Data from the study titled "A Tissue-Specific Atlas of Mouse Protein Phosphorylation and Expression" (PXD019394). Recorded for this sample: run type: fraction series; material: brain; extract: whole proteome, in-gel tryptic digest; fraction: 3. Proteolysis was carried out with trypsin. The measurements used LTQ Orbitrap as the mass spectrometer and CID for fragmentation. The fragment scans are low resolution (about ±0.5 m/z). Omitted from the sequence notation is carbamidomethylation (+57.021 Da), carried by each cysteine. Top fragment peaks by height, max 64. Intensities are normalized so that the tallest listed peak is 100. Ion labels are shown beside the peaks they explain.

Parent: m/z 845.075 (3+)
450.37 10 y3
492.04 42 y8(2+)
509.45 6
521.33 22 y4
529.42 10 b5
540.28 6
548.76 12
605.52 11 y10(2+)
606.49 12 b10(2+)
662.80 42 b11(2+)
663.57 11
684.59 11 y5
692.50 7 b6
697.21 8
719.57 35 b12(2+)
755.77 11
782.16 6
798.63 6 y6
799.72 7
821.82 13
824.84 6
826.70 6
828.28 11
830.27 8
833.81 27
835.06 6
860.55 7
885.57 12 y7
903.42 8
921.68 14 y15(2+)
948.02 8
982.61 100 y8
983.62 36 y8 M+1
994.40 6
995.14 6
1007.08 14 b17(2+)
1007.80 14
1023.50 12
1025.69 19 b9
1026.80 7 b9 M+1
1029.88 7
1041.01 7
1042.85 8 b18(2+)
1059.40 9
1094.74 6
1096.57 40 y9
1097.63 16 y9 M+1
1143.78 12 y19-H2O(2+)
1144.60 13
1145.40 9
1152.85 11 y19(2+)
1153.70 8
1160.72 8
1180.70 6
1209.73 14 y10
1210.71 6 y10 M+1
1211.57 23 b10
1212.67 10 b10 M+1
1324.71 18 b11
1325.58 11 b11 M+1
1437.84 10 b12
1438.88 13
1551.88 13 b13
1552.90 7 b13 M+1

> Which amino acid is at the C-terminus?
It is arginine (R).

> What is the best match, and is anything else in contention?
1. TQAVEYFGEWILNPSNYAFQR, 99%

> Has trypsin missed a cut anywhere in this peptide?
Zero.

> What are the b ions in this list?
b5, b6, b9, b10, b11, b12, b13, b17 and b18.

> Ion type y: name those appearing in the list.
y3, y4, y5, y6, y7, y8, y9, y10, y15 and y19.

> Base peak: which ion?
The peak at m/z 982.61 is the ion y8, which here means the last 8 residues (PSNYAFQR), charge 1+.